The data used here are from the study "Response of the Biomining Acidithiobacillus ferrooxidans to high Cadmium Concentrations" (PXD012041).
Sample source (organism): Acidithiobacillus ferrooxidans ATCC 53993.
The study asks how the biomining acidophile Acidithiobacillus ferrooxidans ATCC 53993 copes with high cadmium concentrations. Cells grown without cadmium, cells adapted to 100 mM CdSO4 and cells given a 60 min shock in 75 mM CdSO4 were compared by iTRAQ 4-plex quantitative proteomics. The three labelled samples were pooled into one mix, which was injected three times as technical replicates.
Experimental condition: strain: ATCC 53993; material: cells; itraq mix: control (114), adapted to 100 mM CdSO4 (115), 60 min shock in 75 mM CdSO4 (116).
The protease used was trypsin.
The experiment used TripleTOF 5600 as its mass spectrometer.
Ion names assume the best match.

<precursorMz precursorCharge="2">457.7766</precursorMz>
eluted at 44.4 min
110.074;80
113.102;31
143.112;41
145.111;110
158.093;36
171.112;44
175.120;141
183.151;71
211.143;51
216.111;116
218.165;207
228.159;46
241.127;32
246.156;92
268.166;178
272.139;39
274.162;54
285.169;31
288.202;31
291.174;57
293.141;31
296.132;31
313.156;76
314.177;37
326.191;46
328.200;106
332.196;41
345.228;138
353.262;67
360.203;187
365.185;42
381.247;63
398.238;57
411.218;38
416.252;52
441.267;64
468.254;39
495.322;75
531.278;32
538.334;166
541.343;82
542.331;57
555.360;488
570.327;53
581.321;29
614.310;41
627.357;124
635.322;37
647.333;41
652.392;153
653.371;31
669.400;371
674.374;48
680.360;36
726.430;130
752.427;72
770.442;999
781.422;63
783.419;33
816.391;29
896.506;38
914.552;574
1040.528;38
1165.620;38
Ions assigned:
* 175.12 = y1 +R
* 288.20 = y2 +L
* 345.23 = y3 +G
* 555.36 = y5 +PI
* 669.40 = y6 +N
* 246.16 = b1 +[+144.1021]-T
* 360.20 = b2 +N
* 570.33 = b4 +PI
* 627.36 = b5 +G
* 158.09 = y1-NH3
* 328.20 = y3-NH3
* 538.33 = y5-NH3
* 218.17 = a1
* 914.55 = p
* 268.17 = internal PIG
* 381.25 = internal PIGL
* 145.11 = whole tag
Top candidate: [+144.1021]-TNPIGLR (almost certain)
PTMs: an iTRAQ 4-plex tag on the N-terminus
Elemental formula: C37[13C]3H71N12[15N]O11
Calculated monoisotopic mass: 913.5467 Da
Precursor error: -8.8 ppm
Protein match: Small ribosomal subunit protein uS3 (rpsC, A0A2W1K6P6)
Residues: 5-11
Protein's organism: Acidithiobacillus ferrooxidans
Neutral mass: 913.539 Da